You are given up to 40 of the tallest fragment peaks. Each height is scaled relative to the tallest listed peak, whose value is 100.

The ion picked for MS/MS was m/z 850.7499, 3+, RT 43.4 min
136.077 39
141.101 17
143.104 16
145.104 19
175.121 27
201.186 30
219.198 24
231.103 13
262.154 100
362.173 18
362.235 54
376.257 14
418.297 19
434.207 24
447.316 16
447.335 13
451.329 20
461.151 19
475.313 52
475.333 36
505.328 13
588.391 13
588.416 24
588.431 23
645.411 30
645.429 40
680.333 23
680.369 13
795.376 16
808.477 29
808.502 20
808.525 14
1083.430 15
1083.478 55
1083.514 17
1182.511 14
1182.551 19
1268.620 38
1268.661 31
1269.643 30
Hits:
  [iTRAQ8plex]-GILGYTEDDVVSTDFLGDSRS: about even, 60%
  another sequence or form: about even, 40%
Measured neutral mass: 2549.228 Da
Matched peaks: 262.154 is y2 | 362.235 is b1 | 475.313 is b2 | 588.391 is b3 | 645.429 is b4 | 808.477 is b5 | 1268.620 is b9 | 447.316 is a2 | 461.151 is int TEDD | 136.077 is immonium Y

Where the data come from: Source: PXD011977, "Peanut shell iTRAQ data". Sample source (organism): Arachis hypogaea. Experimental condition: run type: fraction series; material: shell; extract: high-pH reversed-phase peptide fraction; itraq channels: mixed treatment conditions. The proteins had been digested by trypsin. Mass spectrometer: TripleTOF 5600.